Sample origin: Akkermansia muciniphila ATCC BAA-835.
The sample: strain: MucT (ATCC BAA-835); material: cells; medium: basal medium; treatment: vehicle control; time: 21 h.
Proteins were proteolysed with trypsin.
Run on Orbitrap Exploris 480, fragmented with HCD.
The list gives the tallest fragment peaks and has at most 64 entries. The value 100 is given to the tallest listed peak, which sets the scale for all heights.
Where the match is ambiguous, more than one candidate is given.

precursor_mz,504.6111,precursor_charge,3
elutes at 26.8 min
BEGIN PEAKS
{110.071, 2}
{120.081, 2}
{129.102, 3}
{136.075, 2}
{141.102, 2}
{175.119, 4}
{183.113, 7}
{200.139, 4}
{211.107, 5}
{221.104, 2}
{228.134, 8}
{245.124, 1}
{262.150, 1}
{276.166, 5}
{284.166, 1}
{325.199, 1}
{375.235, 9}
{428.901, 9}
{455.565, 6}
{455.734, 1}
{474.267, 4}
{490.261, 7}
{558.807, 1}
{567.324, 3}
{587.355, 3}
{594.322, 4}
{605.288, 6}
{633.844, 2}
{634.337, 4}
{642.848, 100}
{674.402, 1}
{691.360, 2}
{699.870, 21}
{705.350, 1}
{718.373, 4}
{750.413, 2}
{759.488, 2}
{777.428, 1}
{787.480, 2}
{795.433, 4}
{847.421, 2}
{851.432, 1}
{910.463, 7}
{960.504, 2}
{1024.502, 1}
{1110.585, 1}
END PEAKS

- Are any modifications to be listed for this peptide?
  None.

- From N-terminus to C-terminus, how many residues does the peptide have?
  Its length is 13 residues.

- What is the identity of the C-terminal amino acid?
  R, arginine.

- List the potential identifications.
  INPARIEIDDLSR
Est. probability: 0.99

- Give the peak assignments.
  175.119 y1+, 200.139 a2+, 211.107 b2-NH3+, 228.134 b2+, 245.124 y2-NH3+, 262.150 y2+, 325.199 PAR internal, 375.235 y3+, 428.901 y11+++, 490.261 y4+, 558.807 y9++, 567.324 PARIE internal, 594.322 y10++, 605.288 y5+, 633.844 y11-H2O++, 634.337 y11-NH3++, 642.848 y11++, 691.360 y12-NH3++, 699.870 y12++, 718.373 y6+, 777.428 b7-NH3+, 847.421 y7+, 960.504 y8+